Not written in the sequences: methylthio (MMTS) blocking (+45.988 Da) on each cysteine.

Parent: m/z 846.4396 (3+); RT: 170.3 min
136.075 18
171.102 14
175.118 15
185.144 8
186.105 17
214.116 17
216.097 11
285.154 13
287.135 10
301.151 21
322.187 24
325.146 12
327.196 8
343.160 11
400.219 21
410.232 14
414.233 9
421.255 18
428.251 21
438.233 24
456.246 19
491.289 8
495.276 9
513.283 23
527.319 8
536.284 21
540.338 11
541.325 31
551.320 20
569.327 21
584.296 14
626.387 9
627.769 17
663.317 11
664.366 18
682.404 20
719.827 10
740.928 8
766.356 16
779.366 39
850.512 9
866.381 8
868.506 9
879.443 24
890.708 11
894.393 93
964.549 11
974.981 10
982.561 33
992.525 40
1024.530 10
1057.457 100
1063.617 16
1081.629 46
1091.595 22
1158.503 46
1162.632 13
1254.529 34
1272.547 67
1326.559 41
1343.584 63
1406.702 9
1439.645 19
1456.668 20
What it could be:
1. LGN[+0.9840]GLLLSVNVLANTYDNEDVFR 75%
Annotated peaks: imm. Y = 136.08 | y1 = 175.12 | int(NT) = 216.10 | int(ANT) = 287.14 | int(SVN) = 301.15 | y2 = 322.19 | b4-H2O = 325.15 | b4 = 343.16 | int(SVNV) = 400.22 | int(LSVN) = 414.23 | y3 = 421.26 | a5 = 428.25 | b5-H2O = 438.23 | b5 = 456.25 | y4 = 536.28 | b6-H2O = 551.32 | b6 = 569.33 | y10-H2O++ = 627.77 | y12-H2O++ = 719.83 | y6 = 779.37 | b9 = 868.51 | y7 = 894.39 | b10-H2O = 964.55 | b10 = 982.56 | y8 = 1057.46 | b11-H2O = 1063.62 | b11 = 1081.63 | y9 = 1158.50 | y10-H2O = 1254.53 | y10 = 1272.55 | y11-NH3 = 1326.56 | y11 = 1343.58 | y12-NH3 = 1439.65 | y12 = 1456.67

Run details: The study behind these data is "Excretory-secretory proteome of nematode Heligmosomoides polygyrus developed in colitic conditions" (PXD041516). The specimen is from Heligmosomoides polygyrus bakeri. Experimental condition: material: excretory-secretory products; time: L4 stage (6 days post infection). The enzyme used for digestion was trypsin. The measurements were made on LTQ Orbitrap Elite.